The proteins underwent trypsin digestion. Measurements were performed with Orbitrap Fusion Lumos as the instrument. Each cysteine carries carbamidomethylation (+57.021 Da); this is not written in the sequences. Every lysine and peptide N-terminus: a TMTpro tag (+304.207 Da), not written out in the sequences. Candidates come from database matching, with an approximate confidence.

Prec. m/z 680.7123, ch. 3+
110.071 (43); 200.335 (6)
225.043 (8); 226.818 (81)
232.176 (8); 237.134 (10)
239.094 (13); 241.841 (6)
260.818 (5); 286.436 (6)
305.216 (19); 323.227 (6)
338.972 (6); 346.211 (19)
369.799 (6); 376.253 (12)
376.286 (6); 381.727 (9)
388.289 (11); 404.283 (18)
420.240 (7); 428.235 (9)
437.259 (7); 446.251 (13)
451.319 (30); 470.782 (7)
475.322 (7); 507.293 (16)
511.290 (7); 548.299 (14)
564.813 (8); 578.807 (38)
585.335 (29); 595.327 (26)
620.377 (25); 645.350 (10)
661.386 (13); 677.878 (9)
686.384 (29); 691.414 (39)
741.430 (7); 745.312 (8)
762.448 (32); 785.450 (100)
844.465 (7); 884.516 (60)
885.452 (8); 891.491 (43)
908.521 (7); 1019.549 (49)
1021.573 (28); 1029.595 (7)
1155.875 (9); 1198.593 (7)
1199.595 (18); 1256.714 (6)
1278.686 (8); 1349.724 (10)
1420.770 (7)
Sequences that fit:
1. AMLAAEQHVVTPALER | 0.99
Share of listed intensity explained: 58%
Measured neutral mass: 2039.115 Da
Stretches of unproven order: P12-R16
Fragment annotation: 585.34 is y5+, 686.38 is y6+ +T, 785.45 is y7+ +V, 884.52 is y8+ +V, 1021.57 is y9+ +H, 511.29 is y9++, 1278.69 is y11+ +EQ, 1349.72 is y12+ +A, 1420.77 is y13+ +A, 376.25 is b1+ +A, 507.29 is b2+ +M, 620.38 is b3+ +L, 691.41 is b4+ +A, 762.45 is b5+ +A, 891.49 is b6+ +E, 1019.55 is b7+ +Q, 578.81 is b8++ +H, 677.88 is b10++ +VV, 237.13 is int(HV), 110.07 is immonium H, 305.22 is cleaved tag